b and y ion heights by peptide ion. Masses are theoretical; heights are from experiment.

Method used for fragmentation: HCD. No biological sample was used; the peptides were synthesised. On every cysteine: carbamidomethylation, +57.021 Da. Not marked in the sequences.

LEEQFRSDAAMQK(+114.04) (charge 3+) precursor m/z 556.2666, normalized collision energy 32
243.134 70 b2
261.156 100 y1
389.214 22 y2
503.235 14 b8^2
520.255 17 y3
538.754 8 b9^2
574.273 7 b10^2
591.292 17 y4
647.304 6 b5
648.312 10 y10^2
712.833 17 y11^2
777.356 16 y6
1005.464 9 b8
1076.501 9 b9
1278.578 22 b11

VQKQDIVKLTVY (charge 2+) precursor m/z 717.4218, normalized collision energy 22
182.081 9 y1
228.134 26 b2
281.150 14 y2
356.229 6 b3
382.197 4 y3
470.285 2 b8^2
484.288 8 b4
495.281 4 y4
526.827 6 b9^2
577.351 35 b10^2
599.315 8 b5
603.858 47 y10^2
623.376 16 y5
626.885 100 b11^2
667.888 9 y11^2
712.399 12 b6
722.445 10 y6
811.467 27 b7
835.529 5 y7
939.562 7 b8
950.556 10 y8
1052.646 11 b9
1078.614 14 y9
1153.694 10 b10
1206.709 15 y10
1252.762 1 b11

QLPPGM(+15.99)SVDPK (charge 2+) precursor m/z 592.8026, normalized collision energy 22
242.150 17 b2
244.166 23 y2
339.203 2 b3
472.231 100 y9^2
528.773 1 y10^2
545.293 1 y5
749.350 1 y7
846.403 8 y8
941.440 3 b9
943.455 40 y9

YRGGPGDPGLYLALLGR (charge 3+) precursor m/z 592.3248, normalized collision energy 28
175.119 4 y1
232.140 19 y2
320.172 2 b2
321.719 2 y6^2
345.224 23 y3
352.162 4 b7^2
400.688 1 b8^2
429.199 16 b9^2
434.215 1 b4
458.309 43 y4
485.741 41 b10^2
529.346 100 y5
536.829 19 y10^2
567.272 38 b11^2
588.289 3 b6
623.814 20 b12^2
642.430 65 y6
659.333 15 b13^2
703.316 59 b7
715.875 3 b14^2
805.493 71 y7
857.390 48 b9
918.577 6 y8
970.474 46 b10
975.599 8 y9
1072.651 3 y10
1133.537 15 b11
1317.659 2 b13

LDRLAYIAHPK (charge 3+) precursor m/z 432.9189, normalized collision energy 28
147.113 6 y1
191.116 2 y3^2
193.113 2 b3^2
226.634 4 y4^2
229.118 1 b2
244.166 99 y2
249.655 1 b4^2
283.176 11 y5^2
285.174 4 b5^2
364.708 8 y6^2
366.706 4 b6^2
381.224 18 y3
385.219 17 b3
452.262 94 y4
498.303 16 b4
527.296 3 b9^2
534.819 13 y9^2
565.346 66 y5
569.341 100 b5
592.333 80 y10^2
728.409 25 y6
732.404 98 b6
799.446 3 y7
845.488 7 b7
912.530 3 y8
916.525 13 b8

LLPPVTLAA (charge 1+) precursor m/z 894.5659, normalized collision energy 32
227.175 3 b2
571.345 4 y6
621.397 7 b6
668.398 100 y7
734.481 3 b7
805.518 2 b8

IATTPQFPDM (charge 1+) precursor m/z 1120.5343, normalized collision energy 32
185.128 13 b2
265.085 5 y2
286.176 5 b3
362.138 69 y3
387.224 9 b4
509.206 100 y4
612.335 4 b6
734.318 66 y6
759.404 6 b7
835.365 4 y7

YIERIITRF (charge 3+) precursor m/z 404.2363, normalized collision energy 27
166.086 10 y1
277.155 2 b2
403.256 7 y6^2
423.235 7 y3
467.777 97 y7^2
524.319 100 y8^2
536.319 5 y4
562.298 2 b4
649.403 3 y5
675.382 1 b5
788.466 1 b6

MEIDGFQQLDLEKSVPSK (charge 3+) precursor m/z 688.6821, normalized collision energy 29
147.113 12 y1
234.145 9 y2
261.090 100 b2
331.198 83 y3
374.174 9 b3
430.266 8 y4
444.263 3 y8^2
489.201 4 b4
517.298 6 y5
558.319 4 y10^2
622.348 6 y11^2
645.393 8 y6
686.378 12 y12^2
759.912 9 y13^2
774.436 6 y7
788.422 39 y14^2
845.936 57 y15^2
887.520 9 y8
902.478 60 y16^2
959.467 3 b17^2
966.999 19 y17^2
1002.547 18 y9
1115.631 14 y10
1243.689 9 y11
1371.748 4 y12

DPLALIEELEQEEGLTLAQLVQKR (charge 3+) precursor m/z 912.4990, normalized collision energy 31
175.119 13 y1
213.087 22 b2
303.214 8 y2
326.171 68 b3
397.208 100 b4
431.272 23 y3
478.306 1 y8^2
510.292 69 b5
528.830 2 y9^2
530.341 15 y4
613.883 3 y11^2
623.376 20 b6
643.425 15 y5
678.404 5 y12^2
742.925 4 y13^2
752.419 8 b7
771.484 23 y6
806.954 16 y14^2
842.521 34 y7
871.476 16 y15^2
881.461 8 b8
928.018 21 y16^2
955.605 24 y8
992.539 21 y17^2
994.546 5 b9
1056.652 41 y9
1057.060 53 y18^2
1113.602 48 y19^2
1123.588 2 b10
1169.736 9 y10
1170.145 40 y20^2
1205.663 25 y21^2
1226.758 31 y11
1262.205 6 y22^2
1355.801 24 y12
1484.843 16 y13
1612.902 10 y14
1741.944 6 y15

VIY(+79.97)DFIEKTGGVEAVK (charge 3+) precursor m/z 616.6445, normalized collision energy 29
147.113 11 y1
213.160 14 b2
246.181 4 y2
317.218 7 y3
444.761 5 y9^2
446.261 3 y4
456.189 4 b3
571.216 5 b4
602.351 3 y6
639.359 7 y12^2
659.372 12 y7
696.872 10 y13^2
718.285 8 b5
760.420 22 y8
818.387 100 y14^2
831.369 6 b6
874.929 34 y15^2
888.515 8 y9
960.411 3 b7
1017.557 9 y10

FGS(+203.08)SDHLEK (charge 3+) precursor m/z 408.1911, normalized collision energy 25
147.113 39 y1
205.097 100 b2
263.653 1 y4^2
276.155 26 y2
364.682 8 y6^2
389.239 22 y3
526.298 39 y4
641.325 22 y5
728.357 49 y6

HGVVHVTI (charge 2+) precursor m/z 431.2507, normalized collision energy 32
132.102 6 y1
195.088 10 b2
233.150 25 y2
265.645 100 b5^2
294.156 14 b3
315.180 15 b6^2
365.703 21 b7^2
393.224 63 b4
469.277 2 y4
530.283 68 b5
629.352 7 b6
724.435 2 y7

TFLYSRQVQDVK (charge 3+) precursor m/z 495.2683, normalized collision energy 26
147.113 5 y1
246.181 16 y2
249.123 16 b2
362.207 2 b3
480.267 5 y8^2
489.267 2 y4
561.799 28 y9^2
562.298 16 b9^2
618.341 100 y10^2
691.875 13 y11^2